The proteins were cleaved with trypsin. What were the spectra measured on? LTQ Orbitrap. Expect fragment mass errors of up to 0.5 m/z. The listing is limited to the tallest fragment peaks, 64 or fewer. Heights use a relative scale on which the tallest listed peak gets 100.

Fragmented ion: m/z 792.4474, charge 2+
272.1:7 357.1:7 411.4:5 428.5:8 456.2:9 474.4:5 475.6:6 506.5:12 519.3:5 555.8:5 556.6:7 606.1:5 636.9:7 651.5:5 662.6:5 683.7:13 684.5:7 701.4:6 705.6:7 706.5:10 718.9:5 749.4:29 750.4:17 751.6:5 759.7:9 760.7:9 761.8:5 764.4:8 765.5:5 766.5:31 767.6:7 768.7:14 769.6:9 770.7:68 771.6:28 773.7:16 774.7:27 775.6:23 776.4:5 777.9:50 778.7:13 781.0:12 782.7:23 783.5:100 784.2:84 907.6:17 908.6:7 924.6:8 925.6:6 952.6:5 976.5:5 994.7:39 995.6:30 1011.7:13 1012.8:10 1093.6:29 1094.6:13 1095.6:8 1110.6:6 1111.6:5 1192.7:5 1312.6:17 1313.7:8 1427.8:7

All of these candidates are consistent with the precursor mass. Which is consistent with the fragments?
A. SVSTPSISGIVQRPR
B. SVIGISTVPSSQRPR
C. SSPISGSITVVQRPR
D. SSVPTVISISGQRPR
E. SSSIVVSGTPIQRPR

The peptide is SSSIVVSGTPIQRPR (E).

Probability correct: 99%
Assignments:
272.1	y2 +PR
428.5	y3 +R
766.5	y6 +PIQ
924.6	y8 +GT
1011.7	y9 +S
506.5	y9++
1110.6	y10 +V
555.8	y10++
474.4	b5
1312.6	b13
411.4	y3-NH3
651.5	y5-H2O
907.6	y8-NH3
994.7	y9-NH3
1093.6	y10-NH3
1192.7	y11-NH3
357.1	b4-H2O
456.2	b5-H2O
749.4	y14++ or y6-NH3
783.5	precursor-H2O++
767.6	y6 M+1
908.6	y8-NH3 M+1
925.6	y8 M+1
995.6	y9-NH3 M+1
1012.8	y9 M+1
1094.6	y10-NH3 M+1
1111.6	y10 M+1
1313.7	b13 M+1